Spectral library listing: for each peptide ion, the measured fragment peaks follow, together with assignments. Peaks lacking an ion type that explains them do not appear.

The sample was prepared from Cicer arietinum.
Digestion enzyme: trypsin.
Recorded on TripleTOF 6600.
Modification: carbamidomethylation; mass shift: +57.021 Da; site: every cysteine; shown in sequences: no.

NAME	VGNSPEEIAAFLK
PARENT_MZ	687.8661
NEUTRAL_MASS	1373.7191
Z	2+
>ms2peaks
120.0814;267 = immonium F
157.0951;133 = b2
260.1949;200 = y2
340.1593;200 = b4-18
356.1424;133 = int PEE
662.4239;200 = y6
791.4647;133 = y7
920.5234;138 = y8
1017.5728;1000 = y9
1104.6129;137 = y10
1115.5521;56 = b11
1201.6080;56 = y11-17
1218.6204;56 = y11
1275.6509;146 = y12
//
Confidence: very strong, 99%

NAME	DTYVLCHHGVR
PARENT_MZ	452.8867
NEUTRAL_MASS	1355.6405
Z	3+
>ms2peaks
110.0725;373 = immonium H
189.0851;373 = a2
303.1700;497 = y5^2
439.7222;1000 = y7^2
447.2127;248 = prec-17^3
489.2629;745 = y8^2
605.3158;380 = y5
765.3598;497 = y6
1140.5623;497 = y9
//
Confidence: strong, 95%

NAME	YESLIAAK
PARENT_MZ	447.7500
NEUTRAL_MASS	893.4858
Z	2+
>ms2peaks
129.1009;39 = y1-18
136.0771;563 = immonium Y
143.0827;78 = int AA
201.1227;117 = y2-17
218.1512;97 = y2
265.1201;438 = a2
289.1861;185 = y3
293.1158;264 = b2
314.2073;74 = int SLI
380.1424;39 = b3
385.2373;78 = y4-17
402.2683;97 = y4
438.7433;107 = prec-18^2
515.3543;68 = y5
602.3873;1000 = y6
713.4233;78 = y7-18
731.4300;473 = y7
//
Confidence: very strong, 99%

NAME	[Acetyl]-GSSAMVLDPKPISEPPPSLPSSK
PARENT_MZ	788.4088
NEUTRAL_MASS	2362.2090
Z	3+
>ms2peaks
129.1010;268 = y1-18
226.1539;446 = int PK
234.1455;134 = y2
256.0922;446 = b3-18
327.1287;848 = b4-18
345.1420;1000 = b4
418.2255;401 = y4
427.2198;134 = int PISE
455.2514;268 = y9^2
476.1863;507 = b5
531.3077;134 = y5
575.2443;223 = b6
652.3593;401 = int PKPISE
715.3985;372 = y7
767.3993;178 = b15-18^2
812.4466;713 = y8
894.9794;134 = y17^2
909.4987;627 = y9
944.5114;91 = y18^2
1335.7246;268 = y13
1454.7173;268 = b14
1560.8489;488 = y15
//
Confidence: very strong, 99%

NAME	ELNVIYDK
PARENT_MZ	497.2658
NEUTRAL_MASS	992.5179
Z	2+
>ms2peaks
129.1028;135 = y1-18
130.0869;100 = y1-17
136.0746;69 = immonium Y
147.1129;209 = y1
215.1392;420 = a2
225.1241;177 = b2-18
243.1302;62 = b2
244.1296;46 = y2-18
262.1404;327 = y2
310.1756;54 = y5-18^2
327.2029;92 = int LNV
339.1668;800 = b3-18
357.1786;107 = b3
407.1880;92 = y3-18
425.2054;890 = y3
438.2338;233 = b4-18
439.2270;31 = b4-17
456.2495;62 = b4
538.2856;1000 = y4
551.3209;69 = b5-18
637.3550;318 = y5
734.3679;130 = y6-17
751.3958;658 = y6
864.4835;39 = y7
//
Confidence: very strong, 99%